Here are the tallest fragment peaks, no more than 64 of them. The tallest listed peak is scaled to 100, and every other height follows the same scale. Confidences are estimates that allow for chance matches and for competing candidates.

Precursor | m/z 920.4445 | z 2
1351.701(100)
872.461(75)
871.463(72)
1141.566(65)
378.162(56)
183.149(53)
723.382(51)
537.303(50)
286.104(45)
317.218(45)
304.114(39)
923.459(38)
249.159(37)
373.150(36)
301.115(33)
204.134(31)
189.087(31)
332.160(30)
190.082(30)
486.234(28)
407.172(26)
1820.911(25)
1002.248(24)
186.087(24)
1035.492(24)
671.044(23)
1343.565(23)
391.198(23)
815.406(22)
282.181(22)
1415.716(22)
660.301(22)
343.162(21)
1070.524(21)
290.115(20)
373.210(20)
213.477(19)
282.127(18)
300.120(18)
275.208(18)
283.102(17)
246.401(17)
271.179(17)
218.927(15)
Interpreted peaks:
y2 +GK: 204.134
y3 +L: 317.218
y5 +GY: 537.303
y6 +W: 723.382
y8 +AE: 923.459
y9 +F: 1070.524
y10 +A: 1141.566
y12 +PI: 1351.701
b2 +TS: 189.087
b3 +D: 304.114
b3-H2O: 286.104
internal-PIA: 282.181
internal-DGQ: 301.115
internal-EWG: 373.150
internal-GYLG: 391.198
internal-WGY: 407.172
Candidate: TSDGQPIAFAEWGYLGK
Confidence: 0.90
Not ruled out: none
Chemical formula: C85H122N20O26; Intensity explained: 45%; Bond coverage: 10 of 16; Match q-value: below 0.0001; Protein match: site-specific DNA-methyltransferase (adenine-specific) (CT1159, Q8KD95); Location: 140-156; Neutral mass: 1838.874 Da

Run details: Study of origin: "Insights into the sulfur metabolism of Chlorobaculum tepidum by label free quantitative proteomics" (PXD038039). Sample origin: Chlorobaculum tepidum TLS. Sample conditions: material: whole cell lysate; time: 20 hours post incubation. Digestion enzyme: trypsin. Fragmentation | HCD.